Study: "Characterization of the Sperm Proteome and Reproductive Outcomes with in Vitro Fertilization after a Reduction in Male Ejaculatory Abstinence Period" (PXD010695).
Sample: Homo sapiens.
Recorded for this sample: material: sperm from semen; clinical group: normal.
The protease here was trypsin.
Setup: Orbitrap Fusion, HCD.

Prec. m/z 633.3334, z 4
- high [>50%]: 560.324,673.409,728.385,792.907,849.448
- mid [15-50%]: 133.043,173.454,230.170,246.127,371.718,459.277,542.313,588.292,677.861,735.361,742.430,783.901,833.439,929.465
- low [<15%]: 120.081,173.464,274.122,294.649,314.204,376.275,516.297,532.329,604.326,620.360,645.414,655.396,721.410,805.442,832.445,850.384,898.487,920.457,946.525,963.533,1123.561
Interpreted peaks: y4^2 (246.127), y5 +P (588.292), y5^2 (294.649), y6 +F (735.361), y7 +D (850.384), y8^2 +K[+229.1629] (604.326), y9^2 +F (677.861), y10^2 +T (728.385), y11^2 +E (792.907), y12^2 +L (849.448), y13^2 +C[+57.0215] (929.465), b3 +[+229.1629]-TAG (459.277), b4 +T (560.324), b5 +I (673.409), b6 +C[+57.0215] (833.439), b7 +L (946.525), b12^2 (898.487), y11-H2O^2 (783.901), y13-H2O^2 (920.457), b4-H2O (542.313), b5-H2O (655.396), a4 (532.329), a5 (645.414), a6 (805.442), int. IC[+57.0215] (274.122), int. FK[+229.1629]D (620.360), int. TFK[+229.1629]D (721.410), immonium F (120.081), immonium C(cam) (133.043), whole tag (230.170)
First choice: [+229.1629]-TAGTIC[+57.0215]LETFK[+229.1629]DFPQMGR
Chance of being right: 99%
Mods: a TMT 6/10/11-plex tag on the N-terminus, carbamidomethylation on C6 and a TMT 6/10/11-plex tag on K11 | Molecular formula: C106[13C]8H182N26[15N]2O32S2 | Calculated monoisotopic mass: 2529.3125 Da | Mass error: -3.2 ppm | Bond coverage: 12 of 17 | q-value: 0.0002 | Neutral mass: 2529.304 Da | Order taken from the database: T1-G3, Q15-R18